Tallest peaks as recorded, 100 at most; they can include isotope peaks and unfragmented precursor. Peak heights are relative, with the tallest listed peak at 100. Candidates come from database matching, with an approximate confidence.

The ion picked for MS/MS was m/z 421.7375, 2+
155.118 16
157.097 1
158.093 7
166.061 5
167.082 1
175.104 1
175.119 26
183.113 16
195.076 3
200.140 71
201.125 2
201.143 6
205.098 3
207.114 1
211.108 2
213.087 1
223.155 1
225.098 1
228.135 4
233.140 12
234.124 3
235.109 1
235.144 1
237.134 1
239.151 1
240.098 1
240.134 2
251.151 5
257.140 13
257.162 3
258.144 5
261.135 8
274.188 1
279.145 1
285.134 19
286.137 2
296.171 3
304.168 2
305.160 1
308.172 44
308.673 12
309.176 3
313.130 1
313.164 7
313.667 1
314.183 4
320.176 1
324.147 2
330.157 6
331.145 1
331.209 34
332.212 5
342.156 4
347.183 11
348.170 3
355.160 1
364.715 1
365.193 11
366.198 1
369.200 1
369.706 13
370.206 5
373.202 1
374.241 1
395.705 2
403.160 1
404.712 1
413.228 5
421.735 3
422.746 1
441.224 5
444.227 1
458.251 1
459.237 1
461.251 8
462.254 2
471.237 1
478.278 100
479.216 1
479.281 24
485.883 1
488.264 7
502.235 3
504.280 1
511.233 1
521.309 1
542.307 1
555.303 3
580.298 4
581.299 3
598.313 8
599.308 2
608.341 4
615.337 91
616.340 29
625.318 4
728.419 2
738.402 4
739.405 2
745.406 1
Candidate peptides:
1. NLHFGVR [almost certain]
Molecular formula: C38H59N13O9 | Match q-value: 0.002 | Observed mass: 841.460 Da
Ions assigned:
mz,ion
175.119,y1
274.188,y2
331.209,y3
478.278,y4
615.337,y5
308.172,y5^2+
728.419,y6
364.715,y6^2+
228.135,b2
365.193,b3
158.093,y1-NH3
257.162,y2-NH3
314.183,y3-NH3
461.251,y4-NH3
598.313,y5-NH3
211.108,b2-NH3
347.183,b3-H2O
348.170,b3-NH3
200.140,a2
421.735,precursor^2+
157.097,internal GV
205.098,internal FG
223.155,internal LH-CO
251.151,internal LH
257.140,internal HF-CO
285.134,internal HF
304.168,internal FGV
342.156,internal HFG
441.224,internal HFGV
201.143,a2 13C
258.144,internal HF-CO 13C
286.137,internal HF 13C
308.673,y5^2+ 13C
309.176,y5^2+ 13C2
332.212,y3 13C
366.198,b3 13C
462.254,y4-NH3 13C
479.281,y4 13C
616.340,y5 13C

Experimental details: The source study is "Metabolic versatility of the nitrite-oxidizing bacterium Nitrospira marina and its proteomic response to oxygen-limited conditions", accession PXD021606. The biological source of the sample is Nitrospira marina Nb-295. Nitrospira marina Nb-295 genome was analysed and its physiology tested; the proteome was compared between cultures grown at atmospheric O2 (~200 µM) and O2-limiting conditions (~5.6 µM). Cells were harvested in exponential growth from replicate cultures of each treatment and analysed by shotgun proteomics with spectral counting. Experimental condition: strain: Nb-295; material: cells. Protease used: trypsin. The spectra were recorded on Q Exactive.